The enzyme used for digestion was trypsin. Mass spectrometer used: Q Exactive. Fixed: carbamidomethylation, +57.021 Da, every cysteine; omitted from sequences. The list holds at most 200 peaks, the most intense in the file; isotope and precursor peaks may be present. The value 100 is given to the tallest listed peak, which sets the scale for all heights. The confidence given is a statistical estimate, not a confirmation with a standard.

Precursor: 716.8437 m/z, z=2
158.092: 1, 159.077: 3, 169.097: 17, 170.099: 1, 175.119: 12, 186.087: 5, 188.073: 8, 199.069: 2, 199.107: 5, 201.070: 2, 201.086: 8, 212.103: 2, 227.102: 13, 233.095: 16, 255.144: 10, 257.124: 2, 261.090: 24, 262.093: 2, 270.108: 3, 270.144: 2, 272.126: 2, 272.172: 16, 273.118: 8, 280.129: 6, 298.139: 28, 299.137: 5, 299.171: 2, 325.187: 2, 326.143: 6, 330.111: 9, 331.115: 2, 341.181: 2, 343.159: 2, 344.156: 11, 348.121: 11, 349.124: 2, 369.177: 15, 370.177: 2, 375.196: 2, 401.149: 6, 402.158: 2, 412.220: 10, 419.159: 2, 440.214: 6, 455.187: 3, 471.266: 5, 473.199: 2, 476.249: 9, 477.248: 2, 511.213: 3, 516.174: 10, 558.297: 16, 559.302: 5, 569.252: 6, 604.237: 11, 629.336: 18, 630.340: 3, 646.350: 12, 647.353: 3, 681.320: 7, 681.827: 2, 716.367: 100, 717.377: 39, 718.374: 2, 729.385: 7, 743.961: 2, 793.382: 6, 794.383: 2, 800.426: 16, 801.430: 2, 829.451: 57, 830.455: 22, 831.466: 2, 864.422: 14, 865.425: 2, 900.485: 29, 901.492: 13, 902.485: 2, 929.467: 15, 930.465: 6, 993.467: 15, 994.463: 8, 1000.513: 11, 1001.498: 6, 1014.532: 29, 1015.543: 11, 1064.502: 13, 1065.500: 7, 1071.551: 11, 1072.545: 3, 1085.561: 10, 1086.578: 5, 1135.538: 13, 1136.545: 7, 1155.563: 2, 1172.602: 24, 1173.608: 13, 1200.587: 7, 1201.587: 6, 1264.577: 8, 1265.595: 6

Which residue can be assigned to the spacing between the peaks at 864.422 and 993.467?
Peak-to-peak difference 129.045; matches glutamate (E), residue mass 129.043.

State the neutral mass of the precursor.
The m/z less the proton mass (1.00728), all multiplied by 2, is 1431.673 Da.

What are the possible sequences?
APEAAEAM(ox)GITAER
Match confidence: fairly high

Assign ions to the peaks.
158.09 → y1-NH3+
169.10 → b2+
170.10 → b2+ M+1
175.12 → y1+
270.14 → a3+
272.13 → internal-EAA
280.13 → b3-H2O+
298.14 → b3+
341.18 → a4+
343.16 → internal-AAEA
369.18 → b4+
370.18 → b4+ M+1
375.20 → y3+
412.22 → a5+
440.21 → b5+
476.25 → y4+
477.25 → y4+ M+1
569.25 → b6+
646.35 → y6+
647.35 → y6+ M+1
681.32 → y13++
681.83 → y13++ M+1
729.39 → y7-CH4SO+
793.38 → y7+
794.38 → y7+ M+1
800.43 → y8-CH4SO+
801.43 → y8-CH4SO+ M+1
864.42 → y8+
865.43 → y8+ M+1
929.47 → y9-CH4SO+
930.47 → y9-CH4SO+ M+1
993.47 → y9+
994.46 → y9+ M+1
1064.50 → y10+
1065.50 → y10+ M+1
1135.54 → y11+
1136.55 → y11+ M+1
1200.59 → y12-CH4SO+
1201.59 → y12-CH4SO+ M+1
1264.58 → y12+
Another precursor seems to contribute: MESANAISASAQPR, 2+, precursor 716.85. Ions: b2+ 261.09, y2+ 272.17, b3+ 348.12, b4+ 419.16, y4+ 471.27, y5+ 558.30, b6+ 604.24, y6+ 629.34, y7+ 716.37, y8+ 829.45, y9+ 900.49, y10+ 1014.53, y11+ 1085.56, y12+ 1172.60